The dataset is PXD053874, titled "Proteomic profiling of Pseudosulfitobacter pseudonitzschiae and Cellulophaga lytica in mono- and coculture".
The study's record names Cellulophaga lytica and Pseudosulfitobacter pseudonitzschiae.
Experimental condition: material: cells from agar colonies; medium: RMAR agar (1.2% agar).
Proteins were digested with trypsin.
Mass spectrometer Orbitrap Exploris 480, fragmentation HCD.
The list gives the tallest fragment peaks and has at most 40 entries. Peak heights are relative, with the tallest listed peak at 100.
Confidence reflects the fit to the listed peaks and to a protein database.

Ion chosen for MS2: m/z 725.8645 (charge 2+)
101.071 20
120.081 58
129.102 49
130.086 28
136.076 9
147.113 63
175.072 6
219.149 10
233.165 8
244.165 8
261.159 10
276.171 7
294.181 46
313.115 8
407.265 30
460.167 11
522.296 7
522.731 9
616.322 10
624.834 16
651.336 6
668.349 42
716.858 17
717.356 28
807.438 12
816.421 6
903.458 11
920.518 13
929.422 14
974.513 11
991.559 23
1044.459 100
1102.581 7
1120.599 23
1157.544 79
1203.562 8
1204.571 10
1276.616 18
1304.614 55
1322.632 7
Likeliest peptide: DSQEALREDLFK (confidence 99%)
Modifications: none | Elemental formula: C62H99N17O23 | Calculated monoisotopic mass: 1449.7100 Da | Matched intensity: 90% | Bond coverage: 11 of 11 | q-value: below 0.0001 | From protein: PpiC-type peptidyl-prolyl cis-trans isomerase (Celly_0468, F0R9I1) | Organism: Cellulophaga lytica
Annotated peaks:
- y(1)+, 147.113
- y(2)+, 294.181
- y(3)+, 407.265
- y(4)+, 522.296
- y(5)+, 651.336
- y(6)+, 807.438
- y(7)+, 920.518
- y(8)+, 991.559
- y(9)+, 1120.599
- y(10)++, 624.834
- y(11)++, 668.349
- b(4)+, 460.167
- b(9)+, 1044.459
- b(9)++, 522.731
- b(10)+, 1157.544
- b(11)+, 1304.614
- y(1)-H2O+, 129.102
- y(1)-NH3+, 130.086
- y(2)-H2O+, 276.171
- y(9)-H2O+, 1102.581
- y(10)-NH3++, 616.322
- b(3)-H2O+, 313.115
- a(2)+, 175.072
- a(11)+, 1276.616
- parent-H2O++, 716.858
- parent-NH3++, 717.356
- internal LF-CO, 233.165
- internal LF, 261.159
- imm(Q), 101.071
- imm(F), 120.081